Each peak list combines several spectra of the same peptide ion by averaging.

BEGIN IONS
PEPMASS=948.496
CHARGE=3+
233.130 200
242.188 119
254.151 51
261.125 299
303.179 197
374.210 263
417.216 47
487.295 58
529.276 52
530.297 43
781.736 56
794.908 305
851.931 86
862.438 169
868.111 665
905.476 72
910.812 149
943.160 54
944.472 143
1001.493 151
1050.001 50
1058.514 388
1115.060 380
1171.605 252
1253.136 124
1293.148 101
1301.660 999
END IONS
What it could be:
1. IKPYLLNNGQNPPAREHLQMPEQR (prob. 90%)
Modified residues: none; Molecular formula: C124H199N39O36S; Theoretical neutral mass: 2842.4661 Da; Intensity explained: 91%; Species: Escherichia coli; Order taken from the database: G9-Q10, P12-M20, P21-E22, Q23-R24
Marked peaks: 303.179 y2; 529.276 y4; 794.908 y13 2+; 851.931 y14 2+; 944.472 y16 2+; 1001.493 y17 2+; 1058.514 y18 2+; 1115.060 y19 2+; 1171.605 y20 2+; 1253.136 y21 2+; 1301.660 y22 2+; 868.111 y22 3+; 910.812 y23 3+; 242.188 b2; 1050.001 y18-NH3 2+; 1293.148 y22-NH3 2+; 233.130 PY-CO internal; 261.125 PY internal; 374.210 PYL internal; 487.295 PYLL internal

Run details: The sample derives from Escherichia coli. Fragment ions were generated by HCD.